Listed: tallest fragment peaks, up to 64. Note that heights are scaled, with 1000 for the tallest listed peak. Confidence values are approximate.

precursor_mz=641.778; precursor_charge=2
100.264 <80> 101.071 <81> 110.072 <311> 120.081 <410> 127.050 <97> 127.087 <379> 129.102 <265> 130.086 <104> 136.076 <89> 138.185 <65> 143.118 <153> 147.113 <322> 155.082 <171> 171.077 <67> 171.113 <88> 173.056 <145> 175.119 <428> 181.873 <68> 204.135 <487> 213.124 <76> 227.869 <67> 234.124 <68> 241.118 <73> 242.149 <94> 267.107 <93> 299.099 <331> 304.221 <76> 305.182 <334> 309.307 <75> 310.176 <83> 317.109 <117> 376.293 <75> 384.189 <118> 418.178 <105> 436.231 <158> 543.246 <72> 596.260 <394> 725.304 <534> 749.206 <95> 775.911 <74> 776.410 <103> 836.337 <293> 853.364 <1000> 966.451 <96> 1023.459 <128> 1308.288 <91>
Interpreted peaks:
immonium Q: 101.071
immonium F: 120.081
GI-28 internal: 143.118
GI internal: 171.113
b2: 173.056
y1: 175.119
IQ internal: 242.149
b4-18: 299.099
b4: 317.109
y6-18^2+: 418.178
y3: 436.231
y4: 596.260
y5: 725.304
y6-17: 836.337
y6: 853.364
y7: 966.451
Match: GDSGIQEC[Carbamidomethyl]FNR
Probability: 99%
Other candidates: none
Modifications: carbamidomethylation on C8
Intensity explained: 51%
Backbone bonds with an ion: 7 of 10
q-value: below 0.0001
Source protein: Guanine nucleotide-binding protein G(o) subunit alpha (GNAO1, P09471)
Position in protein: 133-143
Measured neutral mass: 1281.541 Da
Cleavage: one end was not made by the enzyme

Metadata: The sample originates from Homo sapiens. Recorded for this sample: material: brain microvessels; extract: tryptic peptides (FASP). Digestion of the proteins employed trypsin. Fragmentation was carried out by HCD, with Q Exactive HF as the instrument.